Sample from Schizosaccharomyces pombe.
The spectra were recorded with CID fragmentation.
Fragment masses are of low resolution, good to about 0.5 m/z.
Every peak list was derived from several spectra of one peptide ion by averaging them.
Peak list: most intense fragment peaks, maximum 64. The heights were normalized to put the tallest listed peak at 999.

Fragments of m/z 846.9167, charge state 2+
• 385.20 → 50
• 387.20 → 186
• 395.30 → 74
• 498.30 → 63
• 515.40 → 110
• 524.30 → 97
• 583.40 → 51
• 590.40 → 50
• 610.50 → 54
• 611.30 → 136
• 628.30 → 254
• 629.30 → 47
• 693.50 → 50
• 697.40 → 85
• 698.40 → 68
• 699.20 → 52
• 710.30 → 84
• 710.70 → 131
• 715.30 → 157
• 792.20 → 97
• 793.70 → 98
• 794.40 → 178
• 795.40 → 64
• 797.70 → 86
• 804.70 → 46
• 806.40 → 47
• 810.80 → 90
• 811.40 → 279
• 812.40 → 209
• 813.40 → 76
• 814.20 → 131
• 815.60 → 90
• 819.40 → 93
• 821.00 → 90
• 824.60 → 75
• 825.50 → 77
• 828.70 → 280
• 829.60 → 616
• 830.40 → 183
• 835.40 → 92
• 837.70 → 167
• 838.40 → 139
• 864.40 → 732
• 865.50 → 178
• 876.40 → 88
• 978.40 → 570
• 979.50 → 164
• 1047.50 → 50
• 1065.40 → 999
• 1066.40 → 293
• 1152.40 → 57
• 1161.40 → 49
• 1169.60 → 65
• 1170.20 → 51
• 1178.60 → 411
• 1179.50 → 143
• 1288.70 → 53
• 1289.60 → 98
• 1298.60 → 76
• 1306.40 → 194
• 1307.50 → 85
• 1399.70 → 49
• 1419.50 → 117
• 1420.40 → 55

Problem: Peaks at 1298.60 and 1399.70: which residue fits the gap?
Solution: gap=101.10; residue=threonine (T); residue mass=101.05

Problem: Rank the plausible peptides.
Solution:
1. C(+57.02)LLQLSNPNEETFK, 0.99

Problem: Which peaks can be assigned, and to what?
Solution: 1065.40 y9, 864.40 y7, 978.40 y8, 1178.60 y10, 1066.40 y9 M+1, 811.40 b7-H2O, 628.30 b5, 387.20 b3, 865.50 y7 M+1, 837.70 p-H2O²⁺, 979.50 y8 M+1, 715.30 b6, 1179.50 y10 M+1, 611.30 b5-NH3, 1289.60 y11-NH3, 524.30 y4, 697.40 b6-H2O, 710.30 y12²⁺, 1298.60 b11, 395.30 y3, 1169.60 b10, 498.30 b4-NH3, 1152.40 b10-NH3, 1288.70 y11-H2O, 1047.50 y9-H2O, 1399.70 b12, 1161.40 y10-NH3, 629.30 b5 M+1